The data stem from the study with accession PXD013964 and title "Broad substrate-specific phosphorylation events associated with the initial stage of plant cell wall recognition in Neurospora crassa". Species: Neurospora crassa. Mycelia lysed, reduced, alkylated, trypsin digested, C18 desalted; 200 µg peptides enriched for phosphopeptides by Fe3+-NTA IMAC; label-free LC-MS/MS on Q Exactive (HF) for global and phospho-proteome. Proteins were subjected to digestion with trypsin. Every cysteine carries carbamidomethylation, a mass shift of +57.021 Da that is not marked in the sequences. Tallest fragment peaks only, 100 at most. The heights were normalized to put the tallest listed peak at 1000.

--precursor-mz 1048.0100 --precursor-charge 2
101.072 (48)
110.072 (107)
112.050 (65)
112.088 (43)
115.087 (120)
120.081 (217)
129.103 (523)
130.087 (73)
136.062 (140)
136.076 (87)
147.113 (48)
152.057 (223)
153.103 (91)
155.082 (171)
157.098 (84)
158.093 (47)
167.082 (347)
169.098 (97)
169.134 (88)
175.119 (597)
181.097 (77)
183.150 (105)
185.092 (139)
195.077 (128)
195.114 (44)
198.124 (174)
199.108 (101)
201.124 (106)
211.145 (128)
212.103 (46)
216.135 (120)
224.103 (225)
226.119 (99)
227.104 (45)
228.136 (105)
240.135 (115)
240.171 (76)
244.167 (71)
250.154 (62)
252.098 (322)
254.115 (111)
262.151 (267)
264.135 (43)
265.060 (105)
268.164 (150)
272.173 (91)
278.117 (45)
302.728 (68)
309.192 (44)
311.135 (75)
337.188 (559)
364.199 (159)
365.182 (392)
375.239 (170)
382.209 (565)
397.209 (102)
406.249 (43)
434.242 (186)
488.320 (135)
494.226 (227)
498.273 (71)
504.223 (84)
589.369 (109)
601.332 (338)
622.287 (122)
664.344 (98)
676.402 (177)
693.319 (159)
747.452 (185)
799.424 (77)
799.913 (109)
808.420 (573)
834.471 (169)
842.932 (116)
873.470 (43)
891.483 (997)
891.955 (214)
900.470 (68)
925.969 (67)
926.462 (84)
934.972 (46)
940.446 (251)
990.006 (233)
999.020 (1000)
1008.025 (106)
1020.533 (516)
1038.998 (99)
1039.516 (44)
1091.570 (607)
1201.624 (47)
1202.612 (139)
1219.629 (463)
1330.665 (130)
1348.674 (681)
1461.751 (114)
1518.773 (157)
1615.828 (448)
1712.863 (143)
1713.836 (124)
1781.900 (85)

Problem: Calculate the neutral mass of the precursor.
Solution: Subtract 1.00728 from the m/z and multiply the result by 2: 2094.005 Da.

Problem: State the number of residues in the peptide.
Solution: 20 amino acid residues.

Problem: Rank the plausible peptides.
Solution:
1. KSPS(+79.97)PGIEQAEGSASTLLSR 99%

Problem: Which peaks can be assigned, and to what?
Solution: 101.072 [immonium Q]; 112.088 [immonium R-NH3]; 155.082 [PG internal]; 157.098 [SP-CO internal]; 158.093 [y1-NH3]; 167.082 [SP-H2O internal]; 175.119 [y1]; 185.092 [SP internal]; 198.124 [b2-H2O]; 199.108 [b2-NH3]; 201.124 [LS internal]; 216.135 [b2]; 262.151 [y2]; 265.060 [PS(+79.97) internal]; 268.164 [PGI internal]; 375.239 [y3]; 382.209 [b4-H3PO4]; 397.209 [PGIE internal]; 488.320 [y4]; 589.369 [y5]; 676.402 [y6]; 799.913 [y16-NH3(2+)]; 808.420 [y16(2+)]; 834.471 [y8]; 842.932 [y17-H3PO4(2+)]; 891.483 [y9]; 934.972 [y19-H3PO4(2+)]; 940.446 [y18(2+)]; 999.020 [p-H3PO4(2+)]; 1020.533 [y10]; 1038.998 [p-H2O(2+)]; 1091.570 [y11]; 1201.624 [y12-H2O]; 1202.612 [y12-NH3]; 1219.629 [y12]; 1330.665 [y13-H2O]; 1348.674 [y13]; 1461.751 [y14]; 1518.773 [y15]; 1615.828 [y16]; 1781.900 [y18-H3PO4]

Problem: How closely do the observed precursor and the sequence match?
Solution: m/z calculated: 1048.0070. Resulting error: +2.9 ppm.

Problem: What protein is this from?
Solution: RNA binding protein Jsn1 (NCU06199, Q7SBC4), residues 177 to 196.